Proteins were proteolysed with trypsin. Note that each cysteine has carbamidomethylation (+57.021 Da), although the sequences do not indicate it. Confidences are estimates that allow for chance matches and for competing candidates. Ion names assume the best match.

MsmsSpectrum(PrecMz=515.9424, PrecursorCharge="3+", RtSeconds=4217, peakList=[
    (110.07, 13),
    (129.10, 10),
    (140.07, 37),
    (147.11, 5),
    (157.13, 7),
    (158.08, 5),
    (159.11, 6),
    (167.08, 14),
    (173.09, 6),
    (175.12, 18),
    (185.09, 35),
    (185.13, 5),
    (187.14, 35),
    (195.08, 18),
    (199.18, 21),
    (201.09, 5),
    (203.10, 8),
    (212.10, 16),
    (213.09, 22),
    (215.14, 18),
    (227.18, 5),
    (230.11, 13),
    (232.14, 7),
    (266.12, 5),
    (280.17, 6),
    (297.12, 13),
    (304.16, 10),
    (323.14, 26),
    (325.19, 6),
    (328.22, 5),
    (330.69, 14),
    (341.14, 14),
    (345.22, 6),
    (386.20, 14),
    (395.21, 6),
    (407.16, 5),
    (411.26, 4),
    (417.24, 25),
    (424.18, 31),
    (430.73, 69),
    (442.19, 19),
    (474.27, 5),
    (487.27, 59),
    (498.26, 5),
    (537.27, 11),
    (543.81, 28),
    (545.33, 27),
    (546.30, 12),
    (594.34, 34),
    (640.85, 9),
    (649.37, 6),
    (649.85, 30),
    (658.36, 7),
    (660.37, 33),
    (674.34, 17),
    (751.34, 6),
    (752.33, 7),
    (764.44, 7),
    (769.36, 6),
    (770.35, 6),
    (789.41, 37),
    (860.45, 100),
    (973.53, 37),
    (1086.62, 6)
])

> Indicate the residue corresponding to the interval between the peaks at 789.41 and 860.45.
The difference is 71.04, which corresponds to alanine (A), residue mass 71.04.

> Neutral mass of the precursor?
Taking the proton mass 1.00728 off the m/z and then multiplying by 3 gives 1544.805 Da.

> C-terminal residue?
R, arginine.

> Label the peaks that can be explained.
y1	175.12
y5	660.37
y5 2+	330.69
y6	789.41
y6 2+	395.21
y7	860.45
y7 2+	430.73
y8	973.53
y8 2+	487.27
y9	1086.62
y9 2+	543.81
y10 2+	594.34
y11 2+	658.36
y6-H2O 2+	386.20
y11-H2O 2+	649.37
y11-NH3 2+	649.85
b2-H2O	213.09
b3-H2O	341.14
b4-H2O	442.19
a2	203.10
int. IA-CO	157.13
int. AE-CO	173.09
int. IA	185.13
int. TL-CO	187.14
int. LI-CO	199.18
int. AE	201.09
int. TQ-H2O	212.10
int. TL	215.14
int. LI	227.18
int. TQ	230.11
int. TLI	328.22

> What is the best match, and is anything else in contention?
ETQTLIAEDELKR
Match probability: 0.99

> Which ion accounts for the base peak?
The peak at m/z 860.45 is the ion y7, which here means the last 7 residues (AEDELKR), charge 1+.